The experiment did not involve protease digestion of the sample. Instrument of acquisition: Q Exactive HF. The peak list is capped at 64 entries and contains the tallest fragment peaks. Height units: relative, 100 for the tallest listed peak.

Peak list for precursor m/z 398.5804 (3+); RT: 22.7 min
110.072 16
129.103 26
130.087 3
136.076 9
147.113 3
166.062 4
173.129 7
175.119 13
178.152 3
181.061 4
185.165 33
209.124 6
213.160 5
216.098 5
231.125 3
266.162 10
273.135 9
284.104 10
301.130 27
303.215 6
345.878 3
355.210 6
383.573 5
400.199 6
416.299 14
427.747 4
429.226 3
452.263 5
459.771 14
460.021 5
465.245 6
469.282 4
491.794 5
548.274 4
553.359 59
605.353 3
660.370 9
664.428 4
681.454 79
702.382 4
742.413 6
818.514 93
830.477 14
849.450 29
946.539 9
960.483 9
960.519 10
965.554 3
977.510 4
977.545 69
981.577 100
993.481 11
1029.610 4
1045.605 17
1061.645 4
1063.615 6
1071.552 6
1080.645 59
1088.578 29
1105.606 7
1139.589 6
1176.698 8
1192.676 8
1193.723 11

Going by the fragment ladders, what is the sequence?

The precursor at m/z 398.5804 with charge 3+ has a neutral mass of 1192.719 Da.

We read the y series from the C-terminus, starting from water plus a proton (19.018):
y1 175.119: +156.101 = R
y2 303.215: +128.096 = K
y3 416.299: +113.084 = L/I
y4 553.359: +137.060 = H
y5 681.454: +128.095 = K
y6 818.514: +137.060 = H
y7 981.577: +163.063 = Y
y8 1080.645: +99.068 = V
The gap from the last y ion to the whole peptide (MH+) is 113.08, which corresponds to L/I

The peptide matched here is LVYHKHLKR; its mass is calculated as 1192.719 Da. Note that the steps do not separate L from I.

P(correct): 0.99
Identified fragments: y7 (981.577), y6 (818.514), y5 (681.454), y4 (553.359), y8 (1080.645), a2 (185.165), int. YH (301.130), H immonium (110.072), y3 (416.299), y1 (175.119), p (1193.723), int. HK (266.162), int. YH-CO (273.135), Y immonium (136.076), int. VYH (400.199), y8-NH3 (1063.615), y2 (303.215), b2 (213.160), y5-NH3 (664.428), int. YHK (429.226)